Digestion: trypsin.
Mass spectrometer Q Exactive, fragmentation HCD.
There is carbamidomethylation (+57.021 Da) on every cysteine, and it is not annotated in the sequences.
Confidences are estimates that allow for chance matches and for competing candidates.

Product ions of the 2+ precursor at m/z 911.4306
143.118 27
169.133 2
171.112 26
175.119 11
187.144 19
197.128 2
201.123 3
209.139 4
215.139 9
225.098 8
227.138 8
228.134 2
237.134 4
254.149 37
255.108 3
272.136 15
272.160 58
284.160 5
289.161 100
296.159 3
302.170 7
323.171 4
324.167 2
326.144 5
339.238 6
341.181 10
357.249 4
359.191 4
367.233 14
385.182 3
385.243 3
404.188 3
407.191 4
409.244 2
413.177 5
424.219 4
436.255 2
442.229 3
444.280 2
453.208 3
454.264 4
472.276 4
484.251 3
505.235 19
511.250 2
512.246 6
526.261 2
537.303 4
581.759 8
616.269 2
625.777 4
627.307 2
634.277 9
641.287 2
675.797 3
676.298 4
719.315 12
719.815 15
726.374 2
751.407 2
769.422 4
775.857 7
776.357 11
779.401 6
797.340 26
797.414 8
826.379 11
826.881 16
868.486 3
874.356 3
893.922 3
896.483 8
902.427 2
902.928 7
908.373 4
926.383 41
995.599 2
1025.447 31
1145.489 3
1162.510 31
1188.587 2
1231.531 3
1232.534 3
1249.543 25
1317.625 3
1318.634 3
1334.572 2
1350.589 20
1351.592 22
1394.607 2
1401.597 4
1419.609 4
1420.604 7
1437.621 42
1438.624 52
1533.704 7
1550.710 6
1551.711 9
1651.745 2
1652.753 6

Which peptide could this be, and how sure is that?
GITISTSHVEYETDNR
Confidence in the match: 0.99
Could also be: nothing close

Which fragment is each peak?
143.118 (a2+), 171.112 (b2+), 175.119 (y1+), 187.144 (int IT-CO), 197.128 (int IT-H2O), 201.123 (int IS), 209.139 (int HV-CO), 215.139 (int IT), 225.098 (int SH), 237.134 (int HV), 254.149 (b3-H2O+), 272.136 (y2-NH3+), 272.160 (b3+), 284.160 (int TIS-H2O), 289.161 (y2+), 302.170 (int TIS), 324.167 (int SHV), 326.144 (int TSH), 357.249 (a4+), 367.233 (b4-H2O+), 385.243 (b4+), 404.188 (y3+), 413.177 (int STSH), 444.280 (a5+), 453.208 (int SHVE), 454.264 (b5-H2O+), 472.276 (b5+), 505.235 (y4+), 581.759 (y9++), 616.269 (y5-H2O+), 634.277 (y5+), 675.797 (y11++), 676.298 (y11++ 13C), 719.315 (y12++), 719.815 (y12++ 13C), 769.422 (a8+), 775.857 (y13++), 776.357 (y13++ 13C), 779.401 (b8-H2O+), 797.340 (y6+), 797.414 (b8+), 826.379 (y14++), 826.881 (y14++ 13C), 868.486 (a9+), 896.483 (b9+), 902.427 (precursor-H2O++), 908.373 (y7-H2O+), 926.383 (y7+), 1025.447 (y8+), 1145.489 (y9-NH3+), 1162.510 (y9+), 1188.587 (b11+), 1231.531 (y10-H2O+), 1232.534 (y10-H2O+ 13C), 1249.543 (y10+), 1317.625 (b12+), 1318.634 (b12+ 13C), 1350.589 (y11+), 1351.592 (y11+ 13C), 1419.609 (y12-H2O+), 1420.604 (y12-NH3+), 1437.621 (y12+), 1438.624 (y12+ 13C), 1533.704 (b14+), 1550.710 (y13+), 1551.711 (y13+ 13C), 1651.745 (y14+)

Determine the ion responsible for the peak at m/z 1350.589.
You are looking at y11+ at m/z 1350.589, which corresponds to the last 11 residues (TSHVEYETDNR), charge 1+.

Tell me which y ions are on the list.
y1, y2, y3, y4, y5, y6, y7, y8, y9, y10, y11, y12, y13 and y14.